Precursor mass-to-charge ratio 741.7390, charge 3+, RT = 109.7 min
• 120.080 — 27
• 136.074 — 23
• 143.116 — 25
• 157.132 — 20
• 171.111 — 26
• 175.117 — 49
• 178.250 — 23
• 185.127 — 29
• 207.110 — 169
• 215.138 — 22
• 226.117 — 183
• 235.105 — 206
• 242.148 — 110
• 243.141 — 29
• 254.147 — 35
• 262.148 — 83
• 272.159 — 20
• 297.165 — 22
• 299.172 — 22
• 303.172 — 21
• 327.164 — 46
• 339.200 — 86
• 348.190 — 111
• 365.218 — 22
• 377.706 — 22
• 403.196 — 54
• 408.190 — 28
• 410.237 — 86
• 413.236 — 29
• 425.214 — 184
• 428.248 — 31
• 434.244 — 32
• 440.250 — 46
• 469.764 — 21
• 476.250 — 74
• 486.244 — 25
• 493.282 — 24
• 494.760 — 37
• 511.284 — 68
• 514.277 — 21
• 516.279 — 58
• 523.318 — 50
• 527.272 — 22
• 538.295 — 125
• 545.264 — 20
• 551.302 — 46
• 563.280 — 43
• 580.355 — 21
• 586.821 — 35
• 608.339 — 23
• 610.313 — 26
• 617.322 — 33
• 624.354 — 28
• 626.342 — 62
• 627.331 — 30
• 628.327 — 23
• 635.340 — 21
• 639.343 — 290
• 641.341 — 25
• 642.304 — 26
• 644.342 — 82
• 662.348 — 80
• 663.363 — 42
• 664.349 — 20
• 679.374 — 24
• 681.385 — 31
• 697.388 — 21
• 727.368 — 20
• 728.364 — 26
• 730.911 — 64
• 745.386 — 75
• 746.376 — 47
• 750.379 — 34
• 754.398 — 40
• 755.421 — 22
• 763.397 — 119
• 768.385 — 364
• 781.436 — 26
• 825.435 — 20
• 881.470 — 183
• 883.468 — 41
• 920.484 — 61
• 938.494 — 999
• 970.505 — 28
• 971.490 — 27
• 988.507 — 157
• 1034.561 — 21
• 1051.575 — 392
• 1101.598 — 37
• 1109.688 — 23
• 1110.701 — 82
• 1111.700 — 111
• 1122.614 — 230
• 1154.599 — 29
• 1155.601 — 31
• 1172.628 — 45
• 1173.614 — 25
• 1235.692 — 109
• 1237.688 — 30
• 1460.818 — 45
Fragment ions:
ion	m/z
y1	175.117
y2	262.148
y3	425.214
y4	538.295
y5	639.343
y6	768.385
y7	881.470
y8	938.494
y9	1051.575
y10	1122.614
y11	1235.692
y13	1460.818
y13++	730.911
y14++	781.436
b2	235.105
b3	348.190
b4	476.250
b5	563.280
b6	662.348
b7	763.397
b9	988.507
b10	1101.598
b11	1172.628
y3-NH3	408.190
y6-H2O	750.379
y8-H2O	920.484
y9-NH3	1034.561
b5-H2O	545.264
b6-H2O	644.342
b7-H2O	745.386
b7-NH3	746.376
b9-H2O	970.505
b9-NH3	971.490
b11-NH3	1155.601
a2	207.110
internal-LG-CO	143.116
internal-LA-CO	157.132
internal-LG	171.111
internal-LA	185.127
internal-TL	215.138
internal-PQ	226.117
internal-LQ	242.148
internal-TPQ	327.164
internal-PQL	339.200
internal-PQLA	410.237
internal-LGLE	413.236
internal-LQSV	428.248
internal-TPQL	440.250
immonium F	120.080
immonium Y	136.074
Sequences that fit:
#1 SFLQSVTPQLALGLETLYSR [0.99]
Mods: none
Formula: C101H163N25O31
Monoisotopic mass: 2222.1947 Da
Mass error: +0.2 ppm
Explained intensity: 77%
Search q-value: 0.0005
Termini: one end was not made by the enzyme
Order taken from the database: S1-F2, P8-Q9

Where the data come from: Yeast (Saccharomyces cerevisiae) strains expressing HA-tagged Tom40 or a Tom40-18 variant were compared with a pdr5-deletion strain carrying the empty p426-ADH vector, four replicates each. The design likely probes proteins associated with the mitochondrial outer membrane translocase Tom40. Experimental condition: organism: Saccharomyces cerevisiae. enzyme=trypsin. Acquired with HCD fragmentation.